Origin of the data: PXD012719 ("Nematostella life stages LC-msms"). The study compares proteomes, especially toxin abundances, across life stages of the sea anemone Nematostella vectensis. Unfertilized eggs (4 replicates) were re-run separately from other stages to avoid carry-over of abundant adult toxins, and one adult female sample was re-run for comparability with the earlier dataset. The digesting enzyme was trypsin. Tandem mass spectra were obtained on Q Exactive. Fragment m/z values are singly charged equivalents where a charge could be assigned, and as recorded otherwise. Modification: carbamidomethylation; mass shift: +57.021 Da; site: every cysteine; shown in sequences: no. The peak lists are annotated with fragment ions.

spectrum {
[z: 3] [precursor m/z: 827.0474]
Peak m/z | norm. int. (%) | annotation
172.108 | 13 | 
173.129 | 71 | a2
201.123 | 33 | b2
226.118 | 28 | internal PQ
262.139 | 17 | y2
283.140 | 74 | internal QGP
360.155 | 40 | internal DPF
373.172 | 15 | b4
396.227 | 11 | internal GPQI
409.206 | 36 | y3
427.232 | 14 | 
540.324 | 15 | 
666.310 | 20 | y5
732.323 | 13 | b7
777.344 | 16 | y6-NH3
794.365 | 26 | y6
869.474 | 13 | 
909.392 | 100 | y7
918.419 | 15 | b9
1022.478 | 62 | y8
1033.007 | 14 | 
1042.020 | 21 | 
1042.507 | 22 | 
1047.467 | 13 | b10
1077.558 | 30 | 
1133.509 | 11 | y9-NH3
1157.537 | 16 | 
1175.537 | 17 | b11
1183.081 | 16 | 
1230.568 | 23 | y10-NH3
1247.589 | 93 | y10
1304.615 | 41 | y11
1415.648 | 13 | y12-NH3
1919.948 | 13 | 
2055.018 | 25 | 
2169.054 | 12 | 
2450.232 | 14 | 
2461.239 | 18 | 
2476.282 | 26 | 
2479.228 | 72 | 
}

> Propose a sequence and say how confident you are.
TVGDPFDSVEQGPQIDQEQFDK [99%]

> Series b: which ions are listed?
b2, b4, b7, b9, b10 and b11.

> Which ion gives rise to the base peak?
The peak at m/z 909.392 comes from y7, that is, the last 7 residues (DQEQFDK), charge 1+.

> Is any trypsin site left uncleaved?
None present.